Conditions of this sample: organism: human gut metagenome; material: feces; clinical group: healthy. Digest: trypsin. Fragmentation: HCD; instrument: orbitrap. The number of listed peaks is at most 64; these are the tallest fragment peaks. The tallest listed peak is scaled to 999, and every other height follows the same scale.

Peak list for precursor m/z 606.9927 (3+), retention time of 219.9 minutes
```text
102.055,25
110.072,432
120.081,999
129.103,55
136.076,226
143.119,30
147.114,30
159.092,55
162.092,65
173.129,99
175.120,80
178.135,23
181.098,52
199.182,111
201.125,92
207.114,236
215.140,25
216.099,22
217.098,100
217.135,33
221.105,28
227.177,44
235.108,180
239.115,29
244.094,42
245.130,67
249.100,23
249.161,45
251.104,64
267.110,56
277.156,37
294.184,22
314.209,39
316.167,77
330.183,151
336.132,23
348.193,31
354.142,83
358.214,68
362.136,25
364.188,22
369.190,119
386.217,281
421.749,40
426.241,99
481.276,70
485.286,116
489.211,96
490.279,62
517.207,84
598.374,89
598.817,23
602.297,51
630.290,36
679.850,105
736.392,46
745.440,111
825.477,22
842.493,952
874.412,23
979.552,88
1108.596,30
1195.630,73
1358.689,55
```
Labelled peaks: 175.120 y1 +R, 386.217 y4 +PGG, 485.286 y5 +V, 598.374 y6 +I, 745.440 y7 +F, 842.493 y8 +P, 421.749 y8(2+), 979.552 y9 +H, 490.279 y9(2+), 1108.596 y10 +E, 1195.630 y11 +S, 1358.689 y12 +Y, 679.850 y12(2+), 736.392 y13(2+) +I, 235.108 b2 +FS, 348.193 b3 +L, 369.190 y4-NH3, 217.098 b2-H2O, 330.183 b3-H2O, 602.297 b10-H2O(2+), 207.114 a2, 173.129 internal SL-CO, 199.182 internal LI-CO, 201.125 internal SL, 217.135 internal PF-CO, 227.177 internal LI, 239.115 internal EH-CO, 245.130 internal PF, 249.100 internal EH-H2O, 249.161 internal IY-CO, 251.104 internal YS, 267.110 internal EH, 277.156 internal IY, 314.209 internal SLI, 336.132 internal SEH-H2O, 354.142 internal SEH, 358.214 internal PFI, 364.188 internal IYS, 517.207 internal YSEH, 102.055 imm E, 110.072 imm H, 120.081 imm F, 136.076 imm Y
Proposed peptides:
1) FSLIYSEHPFIVPGGR (near certain, 99%)
Formula: C87H127N21O22; Calculated monoisotopic mass: 1817.9465 Da; Intensity explained: 86%; Cleavages seen: 12 of 15; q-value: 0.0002; Precursor neutral mass: 1817.956 Da; Order not shown by the fragments: F1-S2, P13-G15